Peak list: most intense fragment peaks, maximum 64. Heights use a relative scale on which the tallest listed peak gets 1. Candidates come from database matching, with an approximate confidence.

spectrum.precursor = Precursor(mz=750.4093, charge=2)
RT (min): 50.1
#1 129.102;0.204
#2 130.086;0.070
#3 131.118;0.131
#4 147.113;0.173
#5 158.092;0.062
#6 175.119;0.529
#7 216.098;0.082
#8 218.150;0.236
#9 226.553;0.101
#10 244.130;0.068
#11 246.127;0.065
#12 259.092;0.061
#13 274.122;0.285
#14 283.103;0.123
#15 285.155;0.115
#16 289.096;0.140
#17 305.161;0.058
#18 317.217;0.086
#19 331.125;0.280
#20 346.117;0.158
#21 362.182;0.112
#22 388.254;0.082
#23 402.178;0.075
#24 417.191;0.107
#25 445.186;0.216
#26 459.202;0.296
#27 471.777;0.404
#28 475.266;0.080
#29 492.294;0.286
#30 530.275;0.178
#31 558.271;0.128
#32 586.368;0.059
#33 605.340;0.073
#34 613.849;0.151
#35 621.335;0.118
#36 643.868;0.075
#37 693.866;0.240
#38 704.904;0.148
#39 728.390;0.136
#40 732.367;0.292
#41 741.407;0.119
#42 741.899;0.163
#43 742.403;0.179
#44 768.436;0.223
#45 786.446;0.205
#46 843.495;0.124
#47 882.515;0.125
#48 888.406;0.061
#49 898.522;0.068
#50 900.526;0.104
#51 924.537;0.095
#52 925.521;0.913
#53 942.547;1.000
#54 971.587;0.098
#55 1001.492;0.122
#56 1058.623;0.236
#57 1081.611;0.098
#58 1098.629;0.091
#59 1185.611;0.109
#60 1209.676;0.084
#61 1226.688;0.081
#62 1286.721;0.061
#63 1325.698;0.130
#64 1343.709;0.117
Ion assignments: 175.119 y1 +R, 942.547 y9, 471.777 y9 2+, 1098.629 y11 +GV, 1226.688 y12 +Q, 613.849 y12 2+, 693.866 y13 2+ +C(+57.02), 274.122 b2 +IC(+57.02), 402.178 b3 +Q, 459.202 b4 +G, 558.271 b5 +V, 1325.698 b13, 158.092 y1-NH3, 924.537 y9-H2O, 925.521 y9-NH3, 1081.611 y11-NH3, 1209.676 y12-NH3, 605.340 y12-NH3 2+, 246.127 a2, 530.275 a5, 741.407 p-H2O 2+, 741.899 p-NH3 2+, 244.130 internal TAA, 285.155 internal QGV, 289.096 internal C(+57.02)Q, 346.117 internal C(+57.02)QG, 445.186 internal C(+57.02)QGV, 742.403 p-NH3 2+ 13C
Top hit: IC(+57.02)QGVPGTTAAIRR
Chance of being right: 0.99
Modified residues: carbamidomethylation on C2
Chemical formula: C62H110N22O19S
Precursor error: +0.1 ppm
Intensity explained: 56%
Bonds covered: 6 of 13
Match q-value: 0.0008
Organism: Fervidobacterium pennivorans
Termini: one end was not made by the enzyme
Stretches of unproven order: P6-R13

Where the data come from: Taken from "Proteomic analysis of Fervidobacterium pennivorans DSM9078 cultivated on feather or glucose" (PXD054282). The sample material stems from Fervidobacterium pennivorans DSM 9078. Experimental condition: strain: DSM 9078; genome: CP003260. Peptides were produced with trypsin as the protease. Instrument for these spectra: Orbitrap Exploris 480.